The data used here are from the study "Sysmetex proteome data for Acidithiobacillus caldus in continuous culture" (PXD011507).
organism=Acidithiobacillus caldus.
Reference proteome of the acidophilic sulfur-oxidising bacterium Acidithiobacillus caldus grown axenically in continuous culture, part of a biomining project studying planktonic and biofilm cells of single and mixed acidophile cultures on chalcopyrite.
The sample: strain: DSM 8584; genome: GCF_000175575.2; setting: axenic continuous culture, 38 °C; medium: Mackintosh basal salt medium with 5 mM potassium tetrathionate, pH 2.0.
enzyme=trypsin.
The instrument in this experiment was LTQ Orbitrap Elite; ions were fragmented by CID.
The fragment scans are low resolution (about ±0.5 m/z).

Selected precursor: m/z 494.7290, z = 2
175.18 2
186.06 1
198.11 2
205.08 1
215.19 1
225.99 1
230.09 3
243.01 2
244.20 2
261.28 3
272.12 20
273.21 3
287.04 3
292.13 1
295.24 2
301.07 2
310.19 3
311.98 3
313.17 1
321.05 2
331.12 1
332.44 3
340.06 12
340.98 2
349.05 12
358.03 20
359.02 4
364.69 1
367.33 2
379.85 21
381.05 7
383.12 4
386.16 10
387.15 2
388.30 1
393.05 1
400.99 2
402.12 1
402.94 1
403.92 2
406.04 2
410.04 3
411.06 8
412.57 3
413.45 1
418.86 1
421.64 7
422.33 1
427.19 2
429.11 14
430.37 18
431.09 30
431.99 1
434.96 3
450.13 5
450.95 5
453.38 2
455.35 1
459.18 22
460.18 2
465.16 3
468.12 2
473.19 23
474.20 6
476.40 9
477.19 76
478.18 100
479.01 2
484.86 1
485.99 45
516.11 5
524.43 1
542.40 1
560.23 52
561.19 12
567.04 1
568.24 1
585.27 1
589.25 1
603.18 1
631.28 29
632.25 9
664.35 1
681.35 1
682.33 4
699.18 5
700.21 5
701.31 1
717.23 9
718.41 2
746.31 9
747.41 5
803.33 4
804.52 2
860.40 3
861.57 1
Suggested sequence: AGGGDASSNPR
Match probability: 99%
PTMs: none
Calculated mass: 987.4370 Da
Backbone bonds with an ion: 9 of 10
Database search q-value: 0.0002
Protein's organism: Acidithiobacillus caldus
Neutral mass: 987.443 Da
Fragment ions:
y2: 272.12
y3: 386.16
y4: 473.19
y5: 560.23
y6: 631.28
y7: 746.31
y8: 803.33
y9: 860.40
y9++: 431.09
y10++: 459.18
b4: 243.01
b5: 358.03
b6: 429.11
b7: 516.11
b9: 717.23
b5-H2O: 340.06
b6-H2O: 411.06
b9-H2O: 699.18
b9-NH3: 700.21
prec-H2O++: 485.99
b5 isotope: 359.02
y3 isotope: 387.15
y4 isotope: 474.20
y5 isotope: 561.19
y6 isotope: 632.25
b9-NH3 isotope: 701.31
b9 isotope: 718.41
y7 isotope: 747.41
y8 isotope: 804.52
y9 isotope: 861.57